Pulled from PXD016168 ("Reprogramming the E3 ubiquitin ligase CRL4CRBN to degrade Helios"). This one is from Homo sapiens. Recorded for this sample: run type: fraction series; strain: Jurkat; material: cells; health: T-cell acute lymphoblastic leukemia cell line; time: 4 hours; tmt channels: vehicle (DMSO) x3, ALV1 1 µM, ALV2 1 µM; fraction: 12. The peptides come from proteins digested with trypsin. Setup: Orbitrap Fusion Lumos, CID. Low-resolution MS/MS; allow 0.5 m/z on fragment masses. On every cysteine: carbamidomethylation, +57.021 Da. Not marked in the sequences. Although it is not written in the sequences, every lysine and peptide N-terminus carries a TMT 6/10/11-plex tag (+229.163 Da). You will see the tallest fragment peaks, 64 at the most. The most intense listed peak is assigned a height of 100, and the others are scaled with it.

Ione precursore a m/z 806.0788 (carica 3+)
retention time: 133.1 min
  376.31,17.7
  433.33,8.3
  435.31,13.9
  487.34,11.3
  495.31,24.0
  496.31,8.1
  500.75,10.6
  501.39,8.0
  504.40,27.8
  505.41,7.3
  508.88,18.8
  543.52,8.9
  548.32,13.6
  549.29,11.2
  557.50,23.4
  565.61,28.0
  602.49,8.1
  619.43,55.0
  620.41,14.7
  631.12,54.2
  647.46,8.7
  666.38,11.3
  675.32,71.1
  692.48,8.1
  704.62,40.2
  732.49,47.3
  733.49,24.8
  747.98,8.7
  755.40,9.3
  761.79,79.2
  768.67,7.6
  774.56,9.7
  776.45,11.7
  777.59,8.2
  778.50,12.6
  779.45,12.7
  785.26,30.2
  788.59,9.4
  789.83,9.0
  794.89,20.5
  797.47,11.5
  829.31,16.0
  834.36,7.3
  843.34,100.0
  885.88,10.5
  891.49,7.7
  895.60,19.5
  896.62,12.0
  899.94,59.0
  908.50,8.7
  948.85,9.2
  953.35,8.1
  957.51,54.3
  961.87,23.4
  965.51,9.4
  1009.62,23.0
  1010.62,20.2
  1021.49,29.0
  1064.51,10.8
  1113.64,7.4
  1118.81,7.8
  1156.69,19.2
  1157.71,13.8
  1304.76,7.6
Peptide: QHPYNMIM(ox)FNYLDQK
Estimated probability: 65%
Runners-up: QHPYNM(ox)IMFNYLDQK (prob. 30%)
The doubt is over which residue is modified.
From protein: Antiviral innate immune response receptor RIG-I (RIGI, O95786); Residues: 380-394; Organism: Homo sapiens; Measured neutral mass: 2415.215 Da
Labelled peaks (best match): y1 376.31; b5(2+) 435.31; y2-17 487.34; b2 495.31; b2 iso1 496.31; b6(2+) 500.75; y2 504.40; b7-18(2+) 548.32; b7(2+) 557.50; y3 619.43; y3 iso1 620.41; b8(2+) 631.12; b9(2+) 704.62; y4 732.49; y4 iso1 733.49; b4 755.40; b10(2+) 761.79; y10(2+) 774.56; b11(2+) 843.34; y5 895.60; y5 iso1 896.62; b12(2+) 899.94; y13(2+) 961.87; y6 1009.62; b7 1113.64; y7 1156.69; y7 iso1 1157.71